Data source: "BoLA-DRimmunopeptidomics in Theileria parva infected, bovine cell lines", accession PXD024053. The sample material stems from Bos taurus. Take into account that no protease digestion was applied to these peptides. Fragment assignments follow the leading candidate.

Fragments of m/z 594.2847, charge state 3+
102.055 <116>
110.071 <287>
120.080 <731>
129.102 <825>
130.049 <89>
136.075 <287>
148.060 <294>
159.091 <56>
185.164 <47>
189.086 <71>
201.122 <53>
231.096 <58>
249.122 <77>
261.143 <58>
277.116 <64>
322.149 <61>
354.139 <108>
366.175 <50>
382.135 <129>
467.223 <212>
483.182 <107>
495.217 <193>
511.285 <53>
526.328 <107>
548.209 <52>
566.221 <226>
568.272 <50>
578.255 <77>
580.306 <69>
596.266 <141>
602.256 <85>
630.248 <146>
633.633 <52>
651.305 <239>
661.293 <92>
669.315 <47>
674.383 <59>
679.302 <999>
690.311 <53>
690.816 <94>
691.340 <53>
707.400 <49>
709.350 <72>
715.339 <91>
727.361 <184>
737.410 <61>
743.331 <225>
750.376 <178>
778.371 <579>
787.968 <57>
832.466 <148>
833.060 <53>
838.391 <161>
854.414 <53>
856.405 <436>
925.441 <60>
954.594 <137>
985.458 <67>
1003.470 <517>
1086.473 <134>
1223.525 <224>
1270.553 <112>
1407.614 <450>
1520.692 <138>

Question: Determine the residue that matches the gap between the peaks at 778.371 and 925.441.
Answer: The separation is 147.070, consistent with phenylalanine (F) at residue mass 147.068.

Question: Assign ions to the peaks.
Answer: 102.055 immonium E | 110.071 immonium H | 120.080 immonium F | 130.049 y1-H2O+ | 148.060 y1+ | 231.096 ET internal | 249.122 FE-CO internal | 261.143 y2+ | 277.116 FE internal | 322.149 b3+ | 354.139 TDH internal | 366.175 DHI internal | 382.135 HED internal | 467.223 TDHI internal | 483.182 ETDH internal | 495.217 HEDI internal | 511.285 y4+ | 548.209 b5-H2O+ | 566.221 b5+ | 651.305 a6+ | 661.293 b6-H2O+ | 679.302 b6+ | 691.340 PHEDIV internal | 709.350 y6-H2O+ | 727.361 y6+ | 750.376 a7+ | 778.371 b7+ | 838.391 y7-H2O+ | 856.405 y7+ | 925.441 b8+ | 985.458 y8-H2O+ | 1003.470 y8+ | 1270.553 b11+ | 1407.614 b12+ | 1520.692 b13+

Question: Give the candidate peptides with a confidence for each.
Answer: SPHEDIVFETDHILE - very high, 99%